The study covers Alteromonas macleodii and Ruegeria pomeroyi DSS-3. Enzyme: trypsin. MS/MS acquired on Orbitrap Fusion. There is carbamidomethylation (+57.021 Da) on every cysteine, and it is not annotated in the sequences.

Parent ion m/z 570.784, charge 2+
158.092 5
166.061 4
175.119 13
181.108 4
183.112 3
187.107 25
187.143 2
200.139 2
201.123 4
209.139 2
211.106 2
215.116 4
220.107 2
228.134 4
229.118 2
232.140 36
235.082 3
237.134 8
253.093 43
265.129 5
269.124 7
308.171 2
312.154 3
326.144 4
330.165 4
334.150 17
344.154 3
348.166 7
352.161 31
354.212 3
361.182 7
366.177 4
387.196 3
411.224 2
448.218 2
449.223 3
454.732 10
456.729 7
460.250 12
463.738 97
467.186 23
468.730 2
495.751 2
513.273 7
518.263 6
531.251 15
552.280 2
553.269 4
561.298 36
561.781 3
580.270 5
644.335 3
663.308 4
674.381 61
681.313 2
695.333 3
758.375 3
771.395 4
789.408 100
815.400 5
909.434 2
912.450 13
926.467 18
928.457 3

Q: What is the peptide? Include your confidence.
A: DVHDLTVEGR
Match confidence: very high, 99%
Also possible: n/a

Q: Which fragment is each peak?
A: [(175.119, "y1"), (232.140, "y2"), (361.182, "y3"), (460.250, "y4"), (561.298, "y5"), (674.381, "y6"), (789.408, "y7"), (926.467, "y8"), (463.738, "y8²⁺"), (513.273, "y9²⁺"), (352.161, "b3"), (467.186, "b4"), (580.270, "b5"), (681.313, "b6"), (909.434, "b8"), (158.092, "y1-NH3"), (215.116, "y2-NH3"), (344.154, "y3-NH3"), (771.395, "y7-H2O"), (454.732, "y8-H2O²⁺"), (334.150, "b3-H2O"), (663.308, "b6-H2O"), (187.107, "a2"), (552.280, "a5"), (561.781, "precursor-H2O²⁺"), (183.112, "internal TV-H2O"), (201.123, "internal TV"), (209.139, "internal VH-CO"), (229.118, "internal DL"), (237.134, "internal VH"), (253.093, "internal HD"), (312.154, "internal DLT-H2O"), (330.165, "internal DLT"), (366.177, "internal HDL")]